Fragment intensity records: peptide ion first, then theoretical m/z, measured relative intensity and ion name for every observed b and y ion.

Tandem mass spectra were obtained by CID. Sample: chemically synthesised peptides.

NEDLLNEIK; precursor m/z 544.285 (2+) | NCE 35
[844.477,100.0%] (y7),[616.366,45.5%] (y5),[503.282,40.2%] (y4),[244.093,33.6%] (b2)
[729.451,24.5%] (y6),[472.204,19.3%] (b4),[359.120,17.9%] (b3),[585.288,15.4%] (b5)
[941.457,10.6%] (b8),[260.197,10.2%] (y2),[828.373,7.6%] (b7),[389.239,6.9%] (y3)
[487.264,4.8%] (y8^2),[699.331,3.1%] (b6),[973.520,1.8%] (y8),[422.742,0.5%] (y7^2)
[365.229,0.4%] (y6^2),[252.145,0.2%] (y4^2),[308.687,0.1%] (y5^2),[147.113,0.1%] (y1)

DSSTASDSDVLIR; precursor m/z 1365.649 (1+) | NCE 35
[1250.622,100.0%] (y12),[702.414,43.6%] (y6),[500.355,24.8%] (y4),[1163.590,4.8%] (y11)
[975.511,2.7%] (y9),[1076.558,2.5%] (y10),[817.441,1.9%] (y7),[904.473,1.4%] (y8)
[615.382,1.3%] (y5),[1078.453,1.2%] (b11),[965.369,1.1%] (b10),[401.287,0.9%] (y3)
[866.301,0.7%] (b9),[1191.538,0.7%] (b12),[751.274,0.4%] (b8),[664.242,0.3%] (b7)
[549.215,0.2%] (b6),[462.183,0.2%] (b5),[391.146,0.1%] (b4)

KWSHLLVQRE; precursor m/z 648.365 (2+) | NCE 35
[981.548,100.0%] (y8),[584.317,93.5%] (y9^2),[574.838,64.7%] (b9^2),[757.457,57.4%] (y6)
[531.289,47.6%] (y4),[894.516,47.4%] (y7),[447.761,35.3%] (y7^2),[1167.627,33.0%] (y9)
[432.220,20.2%] (y3),[765.441,17.1%] (b6),[539.273,16.6%] (b4),[864.509,15.1%] (b7)
[491.277,12.2%] (y8^2),[315.182,8.3%] (b2),[304.162,6.5%] (y2),[992.568,5.8%] (b8)
[402.214,5.0%] (b3),[1148.669,4.2%] (b9),[644.373,3.7%] (y5),[652.357,2.2%] (b5)
[383.224,1.8%] (b6^2),[379.232,0.5%] (y6^2)

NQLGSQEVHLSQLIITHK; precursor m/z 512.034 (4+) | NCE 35
[243.109,100.0%] (b2),[498.303,98.4%] (y4),[717.870,65.2%] (b13^2),[356.193,63.9%] (b3)
[544.974,60.6%] (y14^3),[644.890,43.6%] (y11^2),[661.328,41.5%] (b12^2),[611.388,34.2%] (y5)
[709.412,32.9%] (y12^2),[597.299,29.1%] (b11^2),[430.263,20.7%] (y11^3),[644.362,18.3%] (y17^3)
[385.219,16.7%] (y3),[845.468,15.0%] (y15^2),[816.957,13.5%] (y14^2),[773.441,12.5%] (y13^2)
[397.240,11.8%] (y10^3),[473.277,9.9%] (y12^3),[724.472,9.5%] (y6),[774.412,9.3%] (b14^2)
[306.197,8.6%] (y5^2),[633.674,6.6%] (b17^3),[628.305,6.4%] (b6),[362.739,5.8%] (y6^2)
[757.348,5.7%] (b7),[413.214,5.4%] (b4),[470.285,5.4%] (y8^2),[249.655,4.7%] (y4^2)
[553.783,4.5%] (b10^2),[426.769,4.0%] (y7^2),[284.172,3.6%] (y2),[852.530,2.1%] (y7)
[939.562,1.5%] (y8),[856.416,1.5%] (b8),[830.954,1.4%] (b15^2),[166.773,1.3%] (y4^3)
[881.478,0.8%] (b16^2),[242.162,0.8%] (y6^3),[193.113,0.8%] (y3^2),[902.010,0.6%] (y16^2)
[1193.591,0.5%] (b11),[1288.774,0.5%] (y11),[147.113,0.4%] (y1),[204.467,0.4%] (y5^3)
[1434.734,0.2%] (b13),[1106.559,0.2%] (b10),[1189.705,0.2%] (y10)

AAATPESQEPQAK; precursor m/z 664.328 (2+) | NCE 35
[1013.490,100.0%] (y9),[507.249,47.8%] (y9^2),[557.772,32.1%] (y10^2),[315.166,23.7%] (b4)
[443.261,23.4%] (y4),[885.395,12.1%] (b9),[593.291,11.2%] (y11^2),[787.394,8.5%] (y7)
[572.304,8.2%] (y5),[1114.537,5.5%] (y10),[541.262,3.8%] (b6),[1181.543,3.8%] (b12)
[700.362,3.6%] (y6),[916.437,3.2%] (y8),[756.352,3.1%] (b8),[628.294,2.7%] (b7)
[214.119,2.5%] (b3),[628.810,2.0%] (y12^2),[1110.506,1.5%] (b11),[394.201,0.9%] (y7^2)
[1185.575,0.7%] (y11),[412.219,0.6%] (b5),[218.150,0.5%] (y2),[346.208,0.4%] (y3)
[982.448,0.3%] (b10)

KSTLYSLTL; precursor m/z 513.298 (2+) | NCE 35
[447.750,100.0%] (b8^2),[433.266,25.5%] (y4),[894.493,24.9%] (b8),[793.445,16.2%] (b7)
[593.329,14.2%] (b5),[233.150,11.6%] (y2),[430.266,6.0%] (b4),[596.329,4.1%] (y5)
[680.361,2.1%] (b6),[215.637,1.4%] (b4^2),[346.234,1.3%] (y3),[317.182,1.1%] (b3)
[397.226,0.9%] (b7^2),[897.493,0.8%] (y8),[709.413,0.5%] (y6),[216.134,0.4%] (b2)
[810.461,0.4%] (y7),[340.684,0.3%] (b6^2),[297.168,0.1%] (b5^2)

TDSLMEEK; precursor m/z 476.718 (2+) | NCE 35
[736.355,100.0%] (y6),[217.082,37.0%] (b2),[536.238,31.9%] (y4),[405.198,15.9%] (y3)
[649.323,15.2%] (y5),[276.155,11.5%] (y2),[304.114,7.4%] (b3),[677.281,7.2%] (b6)
[806.324,7.0%] (b7),[417.198,6.7%] (b4),[548.238,5.6%] (b5),[851.382,4.9%] (y7)
[147.113,3.3%] (y1),[426.194,1.7%] (y7^2),[268.623,1.0%] (y4^2),[325.165,0.9%] (y5^2)
[368.681,0.6%] (y6^2)

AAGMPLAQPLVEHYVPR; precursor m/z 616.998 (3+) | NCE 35
[759.925,100.0%] (y13^2),[853.956,17.2%] (y15^2),[331.143,12.2%] (b4),[200.103,5.8%] (b3)
[654.857,5.0%] (y11^2),[711.399,3.5%] (y12^2),[555.309,1.6%] (y9^2),[825.445,1.6%] (y14^2)
[740.376,1.1%] (b8),[541.280,0.8%] (b6),[1109.610,0.7%] (y9),[272.172,0.6%] (y2)
[534.303,0.4%] (y4),[428.196,0.4%] (b5),[371.240,0.4%] (y3),[800.405,0.4%] (y6)
[671.362,0.4%] (y5),[450.240,0.3%] (y7^2),[789.411,0.2%] (b15^2),[837.429,0.2%] (b9)
[950.513,0.2%] (b10),[336.185,0.2%] (y5^2),[889.475,0.2%] (y16^2),[899.473,0.1%] (y7)
[400.706,0.1%] (y6^2),[658.345,0.1%] (b13^2),[175.119,0.1%] (y1),[1049.581,0.1%] (b11)
[739.877,0.1%] (b14^2),[1012.557,0.1%] (y8),[1237.669,0.1%] (y10),[186.124,0.1%] (y3^2)
[612.317,0.1%] (b7)